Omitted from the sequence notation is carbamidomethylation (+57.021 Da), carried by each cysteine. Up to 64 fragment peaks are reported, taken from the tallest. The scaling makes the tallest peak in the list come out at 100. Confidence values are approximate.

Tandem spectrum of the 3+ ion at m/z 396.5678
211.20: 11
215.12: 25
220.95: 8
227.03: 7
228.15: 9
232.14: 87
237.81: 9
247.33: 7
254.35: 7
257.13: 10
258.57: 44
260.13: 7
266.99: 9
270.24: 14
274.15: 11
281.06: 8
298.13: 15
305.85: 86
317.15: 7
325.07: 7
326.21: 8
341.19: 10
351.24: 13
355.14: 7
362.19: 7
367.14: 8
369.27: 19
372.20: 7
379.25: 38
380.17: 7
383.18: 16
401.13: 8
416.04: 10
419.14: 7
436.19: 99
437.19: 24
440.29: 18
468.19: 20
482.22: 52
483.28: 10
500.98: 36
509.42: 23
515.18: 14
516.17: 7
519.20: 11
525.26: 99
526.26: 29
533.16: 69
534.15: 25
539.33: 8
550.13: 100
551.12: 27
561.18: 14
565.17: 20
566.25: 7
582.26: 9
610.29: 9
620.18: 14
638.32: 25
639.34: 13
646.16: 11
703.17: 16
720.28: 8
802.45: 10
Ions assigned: 232.14 (y(2)); 341.19 (a(3)); 351.24 (b(3)-18); 362.19 (y(3)-17); 369.27 (b(3)); 379.25 (y(3)); 380.17 (y(3) iso1); 419.14 (y(4)-17); 436.19 (y(4)); 437.19 (y(4) iso1); 468.19 (b(4)); 509.42 (y(9)(2+)); 525.26 (b(5)); 526.26 (b(5) iso1); 550.13 (y(5)); 551.12 (y(5) iso1); 638.32 (b(6)); 639.34 (b(6) iso1); 720.28 (y(7))
Shortlist:
1. AVK[+70.0419]VGINGFGR | fairly confident
Formula: C54H90N16O14; Theoretical neutral mass: 1186.6822 Da; Intensity explained: 48%; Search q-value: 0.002; Protein's organism: Bacillus subtilis; Order taken from the database: A1-V2, G10-R11

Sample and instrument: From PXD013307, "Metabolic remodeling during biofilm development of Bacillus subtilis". Sample source (organism): Bacillus subtilis subsp. subtilis NCIB 3610 = ATCC 6051 = DSM 10. Cell pellets lysed in 6 M guanidine HCl with heating, methanol precipitation, reduction/alkylation (TCEP/CAA) in urea, overnight trypsin digestion, Strata-X desalting; peptides analysed by nanoLC-MS/MS on Orbitrap instruments. Recorded for this sample: strain: NCIB 3610; material: pellicle biofilm cells; time: 28 h. The peptides result from digestion with trypsin. Fragmentation | HCD. Low-resolution MS/MS; allow 0.5 m/z on fragment masses.